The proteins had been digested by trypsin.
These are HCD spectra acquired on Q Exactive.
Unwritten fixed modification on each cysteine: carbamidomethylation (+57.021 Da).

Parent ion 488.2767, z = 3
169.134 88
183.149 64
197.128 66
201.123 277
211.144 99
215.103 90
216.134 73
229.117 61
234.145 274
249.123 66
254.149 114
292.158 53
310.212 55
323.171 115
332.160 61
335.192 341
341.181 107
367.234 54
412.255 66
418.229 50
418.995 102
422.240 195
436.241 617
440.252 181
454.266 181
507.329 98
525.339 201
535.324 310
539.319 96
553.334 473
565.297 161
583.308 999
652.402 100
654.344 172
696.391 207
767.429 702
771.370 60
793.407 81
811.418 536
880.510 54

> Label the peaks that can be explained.
y2	234.145
y3	335.192
y4	436.241
y5	583.308
y5^2	292.158
y6	696.391
y7	811.418
b2	211.144
b3	310.212
b4	367.234
b5	454.266
b6	553.334
b7	652.402
b8	767.429
b9	880.510
y2-H2O	216.134
y4-H2O	418.229
y5-H2O	565.297
y7-H2O	793.407
b6-H2O	535.324
a2	183.149
a6	525.339
PV-CO internal	169.134
PV internal	197.128
DI-CO internal	201.123
VD internal	215.103
DI internal	229.117
FT internal	249.123
PVG internal	254.149
PVGS internal	341.181
PVGSV internal	440.252
PVGSVV internal	539.319

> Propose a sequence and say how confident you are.
1. IPVGSVVDIFTTSK	0.99